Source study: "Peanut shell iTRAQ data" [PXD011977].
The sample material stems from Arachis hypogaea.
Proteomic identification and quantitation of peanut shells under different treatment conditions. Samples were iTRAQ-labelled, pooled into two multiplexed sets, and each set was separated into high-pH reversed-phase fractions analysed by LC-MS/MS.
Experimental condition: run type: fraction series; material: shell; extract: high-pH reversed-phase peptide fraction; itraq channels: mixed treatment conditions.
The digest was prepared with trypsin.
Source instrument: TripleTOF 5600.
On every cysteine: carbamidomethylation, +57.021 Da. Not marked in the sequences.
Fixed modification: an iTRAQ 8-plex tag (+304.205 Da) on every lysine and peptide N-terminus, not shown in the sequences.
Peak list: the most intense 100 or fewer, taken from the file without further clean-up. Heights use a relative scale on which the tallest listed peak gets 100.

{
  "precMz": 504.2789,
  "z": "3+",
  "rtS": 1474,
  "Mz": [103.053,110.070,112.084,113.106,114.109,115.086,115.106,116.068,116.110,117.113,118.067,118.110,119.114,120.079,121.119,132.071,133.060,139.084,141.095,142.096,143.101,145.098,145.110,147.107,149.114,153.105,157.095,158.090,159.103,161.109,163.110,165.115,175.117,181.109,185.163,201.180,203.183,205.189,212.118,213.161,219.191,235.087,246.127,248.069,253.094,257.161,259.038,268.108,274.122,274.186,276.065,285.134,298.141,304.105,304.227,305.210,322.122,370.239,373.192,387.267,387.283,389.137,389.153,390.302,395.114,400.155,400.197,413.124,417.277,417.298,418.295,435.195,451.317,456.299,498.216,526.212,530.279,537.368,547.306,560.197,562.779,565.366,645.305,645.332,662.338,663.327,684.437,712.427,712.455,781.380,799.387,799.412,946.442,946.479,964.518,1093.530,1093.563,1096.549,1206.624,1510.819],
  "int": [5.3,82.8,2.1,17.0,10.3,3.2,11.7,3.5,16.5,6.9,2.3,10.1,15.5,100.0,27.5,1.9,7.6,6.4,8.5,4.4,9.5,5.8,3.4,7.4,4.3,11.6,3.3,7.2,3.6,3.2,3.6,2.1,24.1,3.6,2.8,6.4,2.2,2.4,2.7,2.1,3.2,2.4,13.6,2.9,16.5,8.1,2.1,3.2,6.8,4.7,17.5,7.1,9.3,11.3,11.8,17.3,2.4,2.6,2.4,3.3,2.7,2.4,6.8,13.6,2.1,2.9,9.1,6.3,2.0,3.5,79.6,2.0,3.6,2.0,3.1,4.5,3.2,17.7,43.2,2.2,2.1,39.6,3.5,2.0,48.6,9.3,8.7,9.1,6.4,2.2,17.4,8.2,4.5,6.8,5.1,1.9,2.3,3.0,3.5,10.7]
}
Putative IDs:
  LFFHDCLVR 0.99
Mods: only the fixed ones
Monoisotopic mass: 1509.8069 Da
Backbone bonds with an ion: 8 of 8
Observed mass: 1509.815 Da
Residues the ladder does not order: none
Marked peaks:
110.070  H immonium
113.106  reporter
114.109  reporter
115.106  reporter
116.110  reporter
117.113  reporter
118.110  reporter
119.114  reporter
121.119  reporter
158.090  y1-NH3
175.117  y1
185.163  internal LV-CO
213.161  internal LV
246.127  internal CL-CO
248.069  internal DC-CO
253.094  internal HD
257.161  y2-NH3
274.122  internal CL
274.186  y2
276.065  internal DC
285.134  internal FH
305.210  intact tag
370.239  y3-NH3
373.192  internal CLV
387.267  y3
390.302  a1
400.197  y6^2
413.124  internal HDC
418.295  b1
530.279  y4-NH3
537.368  a2
547.306  y4
562.779  b6^2
565.366  b2
645.305  y5-NH3
662.338  y5
684.437  a3
712.427  b3
781.380  y6-H2O
799.387  y6
946.442  y7
964.518  b5
1093.530  y8
1510.819  p